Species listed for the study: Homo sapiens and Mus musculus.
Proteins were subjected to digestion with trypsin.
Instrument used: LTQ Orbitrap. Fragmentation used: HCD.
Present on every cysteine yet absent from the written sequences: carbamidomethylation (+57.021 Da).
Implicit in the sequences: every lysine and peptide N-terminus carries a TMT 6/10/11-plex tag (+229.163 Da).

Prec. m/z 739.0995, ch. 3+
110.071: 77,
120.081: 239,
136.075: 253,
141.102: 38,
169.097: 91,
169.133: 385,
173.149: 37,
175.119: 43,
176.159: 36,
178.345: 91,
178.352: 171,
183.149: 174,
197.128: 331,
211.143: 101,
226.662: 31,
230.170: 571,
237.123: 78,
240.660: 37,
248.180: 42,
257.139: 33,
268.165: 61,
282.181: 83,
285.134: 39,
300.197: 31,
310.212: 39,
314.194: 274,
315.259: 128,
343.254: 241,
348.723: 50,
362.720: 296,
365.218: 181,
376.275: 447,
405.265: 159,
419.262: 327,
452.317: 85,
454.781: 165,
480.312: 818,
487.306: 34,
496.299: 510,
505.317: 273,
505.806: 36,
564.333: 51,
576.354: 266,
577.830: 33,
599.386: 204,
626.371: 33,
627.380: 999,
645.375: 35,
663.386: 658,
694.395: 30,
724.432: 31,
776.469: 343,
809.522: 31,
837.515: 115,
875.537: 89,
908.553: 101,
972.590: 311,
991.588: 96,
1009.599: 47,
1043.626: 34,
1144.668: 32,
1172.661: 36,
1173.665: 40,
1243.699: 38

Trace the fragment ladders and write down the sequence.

Precursor at m/z 739.0995 and 3+, hence neutral mass 2214.277 Da.

y ladder, read from the C-terminal end, beginning with water plus a proton (19.018):
y1 376.275: +357.257 = K(+229.16)
y2 505.317: +129.042 = E
y3 576.354: +71.037 = A
y4 663.386: +87.032 = S
y5 776.469: +113.083 = L/I
y6 875.537: +99.068 = V
y7 972.590: +97.053 = P
y8 1043.626: +71.036 = A
Subtracting the last y ion from MH+: 1171.66 = a gap of unknown composition

b ladder as read from the N-terminus, with a proton (1.007) as the base:
b1 343.254: +342.247 = L/I with the terminal +229.16
b2 480.312: +137.058 = H
b3 627.380: +147.068 = F
b4 724.432: +97.052 = P
b5 837.515: +113.083 = L/I
b6 908.553: +71.038 = A
b7 1009.599: +101.046 = T
b8 1172.661: +163.062 = Y
b9 1243.699: +71.038 = A

The peptide that matches is IHFPLATYAPVISAEK, with a calculated mass of 2214.282 Da. The steps do not tell L from I, so the letters chosen there are not shown by the ladders.

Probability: 99%
Matched peaks:
| m/z | ion |
|---|---|
| 376.275 | y1 |
| 505.317 | y2 |
| 576.354 | y3 |
| 663.386 | y4 |
| 776.469 | y5 |
| 875.537 | y6 |
| 972.590 | y7 |
| 1043.626 | y8 |
| 343.254 | b1 |
| 480.312 | b2 |
| 240.660 | b2++ |
| 627.380 | b3 |
| 314.194 | b3++ |
| 724.432 | b4 |
| 362.720 | b4++ |
| 837.515 | b5 |
| 419.262 | b5++ |
| 908.553 | b6 |
| 454.781 | b6++ |
| 1009.599 | b7 |
| 1172.661 | b8 |
| 1243.699 | b9 |
| 487.306 | y2-H2O |
| 645.375 | y4-H2O |
| 991.588 | b7-H2O |
| 496.299 | b7-H2O++ |
| 577.830 | b8-H2O++ |
| 315.259 | a1 |
| 452.317 | a2 |
| 599.386 | a3 |
| 809.522 | a5 |
| 1144.668 | a8 |
| 141.102 | internal-AP-CO |
| 169.097 | internal-AP |
| 169.133 | internal-PV-CO |
| 183.149 | internal-PL-CO |
| 197.128 | internal-PV |
| 211.143 | internal-PL |
| 257.139 | internal-HF-CO |
| 268.165 | internal-APV |
| 282.181 | internal-PLA |
| 285.134 | internal-HF |
| 310.212 | internal-PVI |
| 110.071 | immonium H |
| 120.081 | immonium F |
| 136.075 | immonium Y |
| 230.170 | intact tag |
| 1173.665 | b8 M+1 |